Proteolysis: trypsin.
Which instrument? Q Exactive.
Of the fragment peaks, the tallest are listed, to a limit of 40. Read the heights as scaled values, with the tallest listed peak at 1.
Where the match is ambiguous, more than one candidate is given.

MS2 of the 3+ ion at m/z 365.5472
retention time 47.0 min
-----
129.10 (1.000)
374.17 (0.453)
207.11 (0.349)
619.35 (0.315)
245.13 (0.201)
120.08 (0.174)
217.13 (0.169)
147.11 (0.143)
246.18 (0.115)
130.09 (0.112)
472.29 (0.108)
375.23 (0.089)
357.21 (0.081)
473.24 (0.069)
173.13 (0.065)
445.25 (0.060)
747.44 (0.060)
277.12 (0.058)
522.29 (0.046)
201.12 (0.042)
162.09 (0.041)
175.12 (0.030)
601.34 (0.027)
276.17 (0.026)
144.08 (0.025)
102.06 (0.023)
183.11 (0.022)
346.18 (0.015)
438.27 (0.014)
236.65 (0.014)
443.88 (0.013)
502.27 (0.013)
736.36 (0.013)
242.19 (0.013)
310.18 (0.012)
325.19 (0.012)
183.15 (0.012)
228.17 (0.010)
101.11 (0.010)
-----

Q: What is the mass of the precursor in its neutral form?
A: 1093.620 Da [(m/z − 1.00728) × 3].

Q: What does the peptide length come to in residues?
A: The peptide is 9 residues long.

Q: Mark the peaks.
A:
imm K: 101.11
imm E: 102.06
imm F: 120.08
y1-H2O: 129.10
y1-NH3: 130.09
y1: 147.11
a2: 173.13
b2-H2O: 183.11
b2: 201.12
y2-H2O: 228.17
y2: 246.18
y5++: 310.18
y3-H2O: 357.21
internal PFE: 374.17
y3: 375.23
internal PFEV: 473.24
internal KPFE: 502.27
y4: 522.29
y5-H2O: 601.34
y5: 619.35
y6: 747.44

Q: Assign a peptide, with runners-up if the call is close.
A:
1. LSFKPFEVK - 0.99

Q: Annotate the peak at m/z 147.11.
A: The ion y1 accounts for m/z 147.11: the last residue (K), charge 1+.

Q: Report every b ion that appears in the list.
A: b2.